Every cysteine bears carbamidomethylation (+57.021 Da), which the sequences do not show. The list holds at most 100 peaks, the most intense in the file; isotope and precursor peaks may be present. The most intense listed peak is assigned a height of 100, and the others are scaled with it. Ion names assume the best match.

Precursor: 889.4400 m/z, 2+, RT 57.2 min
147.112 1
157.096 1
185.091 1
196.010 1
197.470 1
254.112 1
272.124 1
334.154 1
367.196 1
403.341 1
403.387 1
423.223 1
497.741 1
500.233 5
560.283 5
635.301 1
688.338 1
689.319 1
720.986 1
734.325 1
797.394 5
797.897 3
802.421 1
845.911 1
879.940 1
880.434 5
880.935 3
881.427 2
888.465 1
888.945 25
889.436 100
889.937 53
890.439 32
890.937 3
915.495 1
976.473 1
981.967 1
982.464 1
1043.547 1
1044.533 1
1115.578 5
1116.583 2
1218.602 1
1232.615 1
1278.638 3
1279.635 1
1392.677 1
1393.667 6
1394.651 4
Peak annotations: 147.11 (y1 +K), 423.22 (y3 +FE), 560.28 (y4 +H), 689.32 (y5 +Q(+0.98)), 802.42 (y6 +L), 915.50 (y7 +L), 1044.53 (y8 +E), 1115.58 (y9 +A), 1278.64 (y10 +Y), 1393.67 (y11 +D), 797.39 (y13++ +SI), 845.91 (y14++ +P), 185.09 (b2 +SP), 272.12 (b3 +S), 500.23 (b5 +ID), 734.33 (b7 +YA), 976.47 (b9 +EL), 1218.60 (b11 +LQ(+0.98)), 688.34 (y11-H2O++), 254.11 (b3-H2O), 367.20 (b4-H2O), 157.10 (a2), 880.43 (prec-H2O++), 889.44 (prec++), 797.90 (y13++ 13C), 880.94 (prec-H2O++ 13C), 889.94 (prec++ 13C), 890.44 (prec++ 13C2), 890.94 (prec++ 13C3), 1116.58 (y9 13C), 1279.64 (y10 13C)
Matches:
#1 SPSIDYAELLQ(+0.98)HFEK	probable, 90%
Modified residues: deamidation on Q11
Molecular formula: C81H120N18O27
Calculated monoisotopic mass: 1776.8570 Da
Precursor mass error: +4.7 ppm
Intensity explained: 85%
Protein match: Protein VAC14 homolog (VAC14, Q08AM6)
Protein's organism: Homo sapiens
Observed mass: 1776.865 Da

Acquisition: This one is from Homo sapiens. Fragmentation used: HCD.